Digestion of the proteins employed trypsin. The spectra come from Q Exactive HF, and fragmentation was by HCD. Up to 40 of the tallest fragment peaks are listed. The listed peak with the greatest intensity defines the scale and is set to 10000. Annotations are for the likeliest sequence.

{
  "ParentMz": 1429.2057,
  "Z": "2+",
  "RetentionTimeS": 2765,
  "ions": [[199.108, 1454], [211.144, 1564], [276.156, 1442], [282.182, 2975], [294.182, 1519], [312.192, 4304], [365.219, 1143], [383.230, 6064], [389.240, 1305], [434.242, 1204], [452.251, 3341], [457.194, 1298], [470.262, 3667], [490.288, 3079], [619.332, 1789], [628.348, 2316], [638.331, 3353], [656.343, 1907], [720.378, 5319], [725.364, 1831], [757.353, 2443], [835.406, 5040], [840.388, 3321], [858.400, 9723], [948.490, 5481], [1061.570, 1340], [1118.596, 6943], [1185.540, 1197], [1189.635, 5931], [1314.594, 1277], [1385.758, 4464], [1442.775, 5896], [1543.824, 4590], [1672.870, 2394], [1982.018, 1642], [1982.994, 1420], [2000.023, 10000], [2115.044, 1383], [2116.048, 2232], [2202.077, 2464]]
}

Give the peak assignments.
276.156 y2 +EK | 389.240 y3 +L | 490.288 y4 +T | 619.332 y5 +E | 720.378 y6 +T | 835.406 y7 +D | 948.490 y8 +L | 1061.570 y9 +I | 1118.596 y10 +G | 1189.635 y11 +A | 1385.758 y13 +PV | 1442.775 y14 +G | 1543.824 y15 +T | 1672.870 y16 +E | 2000.023 y19 +PTE | 2115.044 y20 +D | 2202.077 y21 +S | 199.108 b2 +TP | 312.192 b3 +L | 383.230 b4 +A | 470.262 b5 +S | 656.343 b6 +W | 858.400 b8 +SD | 1185.540 b11 +PTE | 1314.594 b12 +E | 1982.018 y19-18 | 1982.994 y19-17 | 294.182 b3-18 | 365.219 b4-18 | 452.251 b5-18 | 638.331 b6-18 | 725.364 b7-18 | 840.388 b8-18 | 628.348 a6 | 211.144 internal PL | 282.182 internal PLA | 457.194 internal PTEE | 2116.048 y20+i

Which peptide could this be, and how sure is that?
TPLASWSDPTEETGPVAGILDTETLEK
How sure: 99%